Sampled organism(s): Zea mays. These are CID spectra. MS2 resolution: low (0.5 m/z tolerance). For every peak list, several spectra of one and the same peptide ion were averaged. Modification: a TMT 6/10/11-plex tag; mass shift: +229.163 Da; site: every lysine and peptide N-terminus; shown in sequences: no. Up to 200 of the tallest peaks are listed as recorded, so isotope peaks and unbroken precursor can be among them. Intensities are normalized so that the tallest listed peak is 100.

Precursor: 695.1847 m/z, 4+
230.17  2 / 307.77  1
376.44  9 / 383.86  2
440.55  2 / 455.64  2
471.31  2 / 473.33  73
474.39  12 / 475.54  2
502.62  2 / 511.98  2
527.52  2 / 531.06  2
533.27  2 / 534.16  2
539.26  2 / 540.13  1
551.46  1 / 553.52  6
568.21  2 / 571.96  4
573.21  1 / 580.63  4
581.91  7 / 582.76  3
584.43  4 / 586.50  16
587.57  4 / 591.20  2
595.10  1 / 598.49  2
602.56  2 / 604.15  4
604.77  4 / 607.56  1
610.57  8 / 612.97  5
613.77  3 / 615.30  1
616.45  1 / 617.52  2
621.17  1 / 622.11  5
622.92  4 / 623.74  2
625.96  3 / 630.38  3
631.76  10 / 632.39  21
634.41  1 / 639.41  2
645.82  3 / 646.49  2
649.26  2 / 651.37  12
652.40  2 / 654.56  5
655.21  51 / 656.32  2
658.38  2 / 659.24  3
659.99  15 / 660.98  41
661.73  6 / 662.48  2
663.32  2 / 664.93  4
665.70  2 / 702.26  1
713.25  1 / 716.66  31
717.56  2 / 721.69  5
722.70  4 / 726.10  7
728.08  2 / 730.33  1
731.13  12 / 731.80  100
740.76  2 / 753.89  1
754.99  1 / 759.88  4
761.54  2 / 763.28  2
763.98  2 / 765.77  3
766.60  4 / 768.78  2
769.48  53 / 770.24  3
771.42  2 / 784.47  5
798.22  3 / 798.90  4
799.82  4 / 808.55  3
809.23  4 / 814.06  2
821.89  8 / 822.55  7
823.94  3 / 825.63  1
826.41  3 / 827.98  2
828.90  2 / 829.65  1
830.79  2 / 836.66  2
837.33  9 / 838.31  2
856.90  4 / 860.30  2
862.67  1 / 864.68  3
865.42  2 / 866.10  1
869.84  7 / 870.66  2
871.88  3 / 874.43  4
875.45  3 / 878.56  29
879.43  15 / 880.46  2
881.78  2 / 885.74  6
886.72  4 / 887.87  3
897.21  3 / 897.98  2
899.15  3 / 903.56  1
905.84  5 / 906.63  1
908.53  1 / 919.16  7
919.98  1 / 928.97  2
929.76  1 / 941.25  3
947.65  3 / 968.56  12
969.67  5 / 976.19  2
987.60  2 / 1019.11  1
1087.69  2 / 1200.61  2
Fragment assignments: 376.44 is y1+, 473.33 is y2+, 586.50 is y3+, 885.74 is y6+, 837.33 is y14++, 584.43 is b4+, 784.47 is b6+, 968.56 is b8+, 659.99 is b12++, 716.66 is b13++, 821.89 is b15++, 878.56 is b16++, 631.76 is b17+++, 660.98 is b18+++, 731.80 is b20+++, 769.48 is b21+++, 651.37 is b12-H2O++ or b12-NH3++, 474.39 is y2+ isotope, 587.57 is y3+ isotope, 886.72 is y6+ isotope, 969.67 is b8+ isotope
Rank 1: LLAGVTIAHGGVLPNIHSVLLPK
Posterior probability: 99%
Theoretical neutral mass: 2776.7097 Da
Matched intensity: 52%
Backbone bonds with an ion: 13 of 22
Order not fixed by the main ion series: L1-G4, V5-T6, I7-A8, G10-V12, P14-N15, V19-L20